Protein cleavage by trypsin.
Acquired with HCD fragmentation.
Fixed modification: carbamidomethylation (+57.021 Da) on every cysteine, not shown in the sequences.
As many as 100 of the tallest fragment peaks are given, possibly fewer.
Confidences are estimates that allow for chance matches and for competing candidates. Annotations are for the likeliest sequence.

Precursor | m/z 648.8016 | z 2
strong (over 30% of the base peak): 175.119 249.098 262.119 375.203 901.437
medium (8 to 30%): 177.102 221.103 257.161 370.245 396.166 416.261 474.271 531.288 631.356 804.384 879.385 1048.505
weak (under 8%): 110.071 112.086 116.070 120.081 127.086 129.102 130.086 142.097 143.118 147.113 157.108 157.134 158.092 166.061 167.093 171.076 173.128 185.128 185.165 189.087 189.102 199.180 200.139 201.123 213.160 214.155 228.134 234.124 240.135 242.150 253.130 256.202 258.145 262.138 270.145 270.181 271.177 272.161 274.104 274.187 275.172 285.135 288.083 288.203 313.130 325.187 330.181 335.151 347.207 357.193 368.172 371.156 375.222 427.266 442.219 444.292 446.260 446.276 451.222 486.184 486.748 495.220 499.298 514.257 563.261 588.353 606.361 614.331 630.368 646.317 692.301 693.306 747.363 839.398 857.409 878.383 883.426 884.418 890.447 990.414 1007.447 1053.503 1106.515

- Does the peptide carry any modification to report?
  Yes, the peptide has cyclisation to pyroglutamate on the N-terminus.

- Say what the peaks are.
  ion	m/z
y1	175.12
y2	288.20
y3	416.26
y4	531.29
y5	646.32
y6	747.36
y7	804.38
y8	901.44
y8++	451.22
y9	1048.51
b2	249.10
b3	396.17
y1-H2O	157.11
y1-NH3	158.09
y2-NH3	271.18
y4-NH3	514.26
y8-H2O	883.43
y8-NH3	884.42
y8-H2O++	442.22
a2	221.10
a3	368.17
internal-QL-CO	214.16
internal-QL	242.15
internal-GTD	274.10
internal-HF	285.14
internal-PGTD	371.16
internal-PGTDD	486.18
immonium H	110.07
immonium R-NH3	112.09
immonium F	120.08

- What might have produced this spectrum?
  [-17.0265]-QHFPGTDDQLR [99%]